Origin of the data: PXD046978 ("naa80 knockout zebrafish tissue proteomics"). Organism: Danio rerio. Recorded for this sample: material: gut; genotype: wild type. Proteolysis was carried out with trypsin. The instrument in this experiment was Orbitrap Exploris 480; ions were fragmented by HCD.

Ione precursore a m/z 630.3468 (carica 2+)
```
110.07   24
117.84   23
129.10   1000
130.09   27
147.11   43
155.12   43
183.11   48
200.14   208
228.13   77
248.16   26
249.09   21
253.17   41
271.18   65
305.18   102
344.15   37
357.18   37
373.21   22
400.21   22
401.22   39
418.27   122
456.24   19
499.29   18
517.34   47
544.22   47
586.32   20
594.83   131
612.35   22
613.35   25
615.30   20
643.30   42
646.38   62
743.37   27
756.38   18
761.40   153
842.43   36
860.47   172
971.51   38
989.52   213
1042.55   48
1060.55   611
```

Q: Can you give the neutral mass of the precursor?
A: Using (m/z − 1.00728) × 2, the mass is 1258.679 Da.

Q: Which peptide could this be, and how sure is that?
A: AKAEVDEVLGTK (prob. 0.99)

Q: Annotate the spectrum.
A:
129.10 → y(1)-H2O
130.09 → y(1)-NH3
147.11 → y(1)
183.11 → b(2)-NH3
200.14 → b(2)
248.16 → y(2)
253.17 → b(3)-H2O
271.18 → b(3)
305.18 → y(3)
344.15 → int(EVD)
418.27 → y(4)
499.29 → b(5)
517.34 → y(5)
594.83 → y(11)^2+
646.38 → y(6)
761.40 → y(7)
842.43 → b(8)
860.47 → y(8)
971.51 → y(9)-H2O
989.52 → y(9)
1042.55 → y(10)-H2O
1060.55 → y(10)

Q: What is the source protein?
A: Cholesterol 24-hydroxylase (cyp46a1.2, A0A8M1PH71), residues 339 to 350; it is shared, with other genes numbering 4.

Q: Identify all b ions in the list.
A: b2, b3, b5 and b8.

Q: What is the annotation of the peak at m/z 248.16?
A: Peak m/z 248.16 -> y(2): the last 2 residues (TK), charge 1+.

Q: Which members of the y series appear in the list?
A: y1, y2, y3, y4, y5, y6, y7, y8, y9, y10 and y11.